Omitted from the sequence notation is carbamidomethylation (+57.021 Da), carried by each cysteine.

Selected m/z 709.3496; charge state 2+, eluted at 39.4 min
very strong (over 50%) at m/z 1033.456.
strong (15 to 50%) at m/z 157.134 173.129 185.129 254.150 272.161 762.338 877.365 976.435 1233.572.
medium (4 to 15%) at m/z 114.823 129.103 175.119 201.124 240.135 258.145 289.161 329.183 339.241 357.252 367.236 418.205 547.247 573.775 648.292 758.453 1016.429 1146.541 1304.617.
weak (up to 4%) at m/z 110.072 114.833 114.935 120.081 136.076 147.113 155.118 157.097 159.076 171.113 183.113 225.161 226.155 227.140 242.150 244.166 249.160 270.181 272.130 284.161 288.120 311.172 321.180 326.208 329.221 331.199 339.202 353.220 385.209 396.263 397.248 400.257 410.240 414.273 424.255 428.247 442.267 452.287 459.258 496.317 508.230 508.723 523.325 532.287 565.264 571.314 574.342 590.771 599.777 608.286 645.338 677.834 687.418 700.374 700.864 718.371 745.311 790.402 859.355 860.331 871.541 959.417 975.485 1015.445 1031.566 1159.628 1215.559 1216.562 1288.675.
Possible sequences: {"LASIGVDNTEENR": 0.99}
Modifications: none
Formula: C57H96N18O24
Calculated monoisotopic mass: 1416.6845 Da
Precursor error: +0.1 ppm
Bonds covered: 12 of 12
Protein match: Fructose-bisphosphate aldolase (FBA1, D7FNZ9)
Taxon: Ectocarpus siliculosus
Identified fragments: 175.119 y1; 289.161 y2; 418.205 y3; 547.247 y4; 648.292 y5; 762.338 y6; 877.365 y7; 976.435 y8; 1033.456 y9; 1146.541 y10; 573.775 y10^2; 1233.572 y11; 1304.617 y12; 185.129 b2; 272.161 b3; 442.267 b5; 745.311 y6-NH3; 859.355 y7-H2O; 1015.445 y9-H2O; 1016.429 y9-NH3; 508.230 y9-H2O^2; 508.723 y9-NH3^2; 565.264 y10-NH3^2; 1215.559 y11-H2O; 608.286 y11-H2O^2; 254.150 b3-H2O; 367.236 b4-H2O; 424.255 b5-H2O; 523.325 b6-H2O; 157.134 a2; 244.166 a3; 414.273 a5; 129.103 internal-GV-CO; 157.097 internal-GV; 159.076 internal-AS; 171.113 internal-IG; 173.129 internal-SI-CO; 183.113 internal-SI-H2O; 201.124 internal-SI; 240.135 internal-SIG-H2O; 258.145 internal-SIG; 270.181 internal-IGV; 329.183 internal-ASIG; 385.209 internal-IGVD; 1216.562 y11-H2O iso1

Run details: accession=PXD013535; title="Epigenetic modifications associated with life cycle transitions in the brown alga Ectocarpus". Material from Ectocarpus siliculosus was analysed. The sample: strain: Ec32; material: histones from isolated nuclei; extract: acid-extracted histones, SDS-PAGE gel band, protease digest. The enzyme used for digestion was trypsin. Acquisition details: instrument Q Exactive HF-X, fragmentation HCD.